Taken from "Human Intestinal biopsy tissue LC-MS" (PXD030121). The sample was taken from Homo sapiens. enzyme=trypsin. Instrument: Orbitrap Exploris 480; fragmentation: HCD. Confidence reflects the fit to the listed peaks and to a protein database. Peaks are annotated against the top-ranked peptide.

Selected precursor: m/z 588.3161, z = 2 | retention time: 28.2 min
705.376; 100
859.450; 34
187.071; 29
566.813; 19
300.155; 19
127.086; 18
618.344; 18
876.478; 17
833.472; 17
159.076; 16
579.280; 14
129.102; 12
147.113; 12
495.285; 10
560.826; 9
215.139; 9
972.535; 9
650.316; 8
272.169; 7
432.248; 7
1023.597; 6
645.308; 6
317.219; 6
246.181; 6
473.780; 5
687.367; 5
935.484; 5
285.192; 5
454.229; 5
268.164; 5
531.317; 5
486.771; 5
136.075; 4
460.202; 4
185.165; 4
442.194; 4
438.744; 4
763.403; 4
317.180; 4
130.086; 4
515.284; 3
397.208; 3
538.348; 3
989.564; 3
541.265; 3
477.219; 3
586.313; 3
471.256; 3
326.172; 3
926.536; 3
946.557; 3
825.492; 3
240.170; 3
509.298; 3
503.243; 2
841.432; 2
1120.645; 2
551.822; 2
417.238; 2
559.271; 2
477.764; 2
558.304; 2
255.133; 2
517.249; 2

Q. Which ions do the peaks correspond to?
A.
- 705.376: y7
- 859.450: y8-NH3
- 187.071: b2
- 300.155: b3
- 618.344: y6
- 876.478: y8
- 159.076: a2
- 129.102: y1-H2O
- 147.113: y1
- 495.285: y9^2
- 972.535: y9-NH3
- 432.248: y4
- 317.219: y3
- 246.181: y2
- 687.367: y7-H2O
- 285.192: int. LK(+43.01)
- 454.229: b4-NH3
- 531.317: y5
- 486.771: y9-NH3^2
- 438.744: y8^2
- 130.086: y1-NH3
- 989.564: y9
- 541.265: b5-NH3
- 471.256: b4

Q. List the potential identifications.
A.
  DALK(+43.01)SSVDAVK: 0.90

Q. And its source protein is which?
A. Collagen alpha-1(VI) chain (COL6A1, P12109), residues 111 to 121.